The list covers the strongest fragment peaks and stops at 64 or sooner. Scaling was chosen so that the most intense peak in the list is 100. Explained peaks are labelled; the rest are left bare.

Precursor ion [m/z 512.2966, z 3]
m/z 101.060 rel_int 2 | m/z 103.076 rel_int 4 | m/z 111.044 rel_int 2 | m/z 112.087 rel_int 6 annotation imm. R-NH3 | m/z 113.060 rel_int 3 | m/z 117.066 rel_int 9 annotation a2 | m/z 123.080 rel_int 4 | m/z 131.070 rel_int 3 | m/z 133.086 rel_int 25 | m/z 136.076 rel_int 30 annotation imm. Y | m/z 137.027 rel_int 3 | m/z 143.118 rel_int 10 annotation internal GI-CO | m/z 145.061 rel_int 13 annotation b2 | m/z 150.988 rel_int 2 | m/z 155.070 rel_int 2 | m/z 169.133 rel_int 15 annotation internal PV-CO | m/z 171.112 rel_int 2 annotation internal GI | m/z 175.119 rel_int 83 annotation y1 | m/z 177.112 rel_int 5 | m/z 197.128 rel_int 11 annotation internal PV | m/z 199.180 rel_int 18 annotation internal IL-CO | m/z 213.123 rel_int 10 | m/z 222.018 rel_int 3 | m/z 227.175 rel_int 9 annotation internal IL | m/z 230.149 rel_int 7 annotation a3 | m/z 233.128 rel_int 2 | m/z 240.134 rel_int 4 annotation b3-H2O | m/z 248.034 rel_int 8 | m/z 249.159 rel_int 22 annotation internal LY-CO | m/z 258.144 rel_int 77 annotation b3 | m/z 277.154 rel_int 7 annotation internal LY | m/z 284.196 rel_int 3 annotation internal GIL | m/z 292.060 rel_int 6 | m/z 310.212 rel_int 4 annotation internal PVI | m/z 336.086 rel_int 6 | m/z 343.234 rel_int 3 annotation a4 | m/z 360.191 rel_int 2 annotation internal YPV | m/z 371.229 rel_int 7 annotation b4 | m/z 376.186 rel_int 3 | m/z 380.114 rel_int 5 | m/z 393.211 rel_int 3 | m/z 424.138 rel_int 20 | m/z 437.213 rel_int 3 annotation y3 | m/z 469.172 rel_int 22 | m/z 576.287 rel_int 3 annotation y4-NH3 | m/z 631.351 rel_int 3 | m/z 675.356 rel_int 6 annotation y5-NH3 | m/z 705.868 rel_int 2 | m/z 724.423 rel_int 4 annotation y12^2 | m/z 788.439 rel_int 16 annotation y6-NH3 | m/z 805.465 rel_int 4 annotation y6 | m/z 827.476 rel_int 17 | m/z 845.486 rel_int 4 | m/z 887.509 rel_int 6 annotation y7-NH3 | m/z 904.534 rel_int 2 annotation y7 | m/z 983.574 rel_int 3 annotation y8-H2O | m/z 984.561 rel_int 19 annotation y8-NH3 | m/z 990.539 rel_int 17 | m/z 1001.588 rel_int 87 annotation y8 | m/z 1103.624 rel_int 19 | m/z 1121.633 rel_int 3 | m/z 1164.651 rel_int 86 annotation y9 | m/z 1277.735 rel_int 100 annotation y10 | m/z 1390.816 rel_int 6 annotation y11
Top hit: SGILYPVIVRFDR
Estimated probability: 0.99
Mods: none
Calculated monoisotopic mass: 1533.8667 Da
Error: +0.8 ppm
Share of listed intensity explained: 77%
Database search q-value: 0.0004
Neutral mass: 1533.868 Da

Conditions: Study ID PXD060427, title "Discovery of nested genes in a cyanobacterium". Species: Synechocystis sp. PCC 6803. Sample details: strain: PCC 6803; material: cells; genotype: wild type with plasmid pVZ322S expressing Chr1_116115-3xFLAG; treatment: bait: Chr1_116115-3xFLAG; time: 24 h after rhamnose induction; medium: CD medium (high-density cultivation); extract: anti-FLAG co-immunoprecipitation eluate. enzyme=trypsin. Which instrument? Q Exactive HF. Charge deconvolution was applied to those fragments whose charge was readable.